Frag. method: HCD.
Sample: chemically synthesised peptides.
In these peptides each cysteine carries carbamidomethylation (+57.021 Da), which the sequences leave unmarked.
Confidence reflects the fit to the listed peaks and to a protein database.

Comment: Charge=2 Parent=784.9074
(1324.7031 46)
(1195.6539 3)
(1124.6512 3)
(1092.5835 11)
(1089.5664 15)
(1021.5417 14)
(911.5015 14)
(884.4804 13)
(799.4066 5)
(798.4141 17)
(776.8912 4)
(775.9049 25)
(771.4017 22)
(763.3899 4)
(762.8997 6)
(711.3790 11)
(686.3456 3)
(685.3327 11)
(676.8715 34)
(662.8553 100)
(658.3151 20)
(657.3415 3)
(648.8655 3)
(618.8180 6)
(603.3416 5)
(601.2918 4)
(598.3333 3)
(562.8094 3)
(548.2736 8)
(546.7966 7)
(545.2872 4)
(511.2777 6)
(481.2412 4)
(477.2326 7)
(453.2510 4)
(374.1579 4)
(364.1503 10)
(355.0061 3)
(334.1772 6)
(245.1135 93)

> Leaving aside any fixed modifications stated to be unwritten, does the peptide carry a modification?
No, nothing to report.

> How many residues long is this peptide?
A total of 14 residues.

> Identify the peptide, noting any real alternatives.
TDFIAHLLGRAEPE
Conf.: almost certain

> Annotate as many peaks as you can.
245.1135 [y2], 364.1503 [b3], 374.1579 [y3], 477.2326 [b4], 511.2777 [y9(2+)], 546.7966 [y10(2+)], 548.2736 [b5], 562.8094 [b10(2+)], 598.3333 [b11(2+)], 601.2918 [y5], 603.3416 [y11(2+)], 658.3151 [y6], 662.8553 [b12(2+)], 676.8715 [y12(2+)], 685.3327 [b6], 711.3790 [b13(2+)], 771.4017 [y7], 775.9049 [precursor-18(2+)], 798.4141 [b7], 884.4804 [y8], 911.5015 [b8], 1021.5417 [y9], 1092.5835 [y10], 1195.6539 [b11], 1324.7031 [b12]

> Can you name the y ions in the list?
y2, y3, y5, y6, y7, y8, y9, y10, y11 and y12.

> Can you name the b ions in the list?
b3, b4, b5, b6, b7, b8, b10, b11, b12 and b13.

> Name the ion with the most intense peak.
Peak m/z 662.8553 -> b12(2+): the first 12 residues (TDFIAHLLGRAE), charge 2+.

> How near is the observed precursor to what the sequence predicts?
Calculation gives m/z 784.9070, hence an error of +0.5 ppm.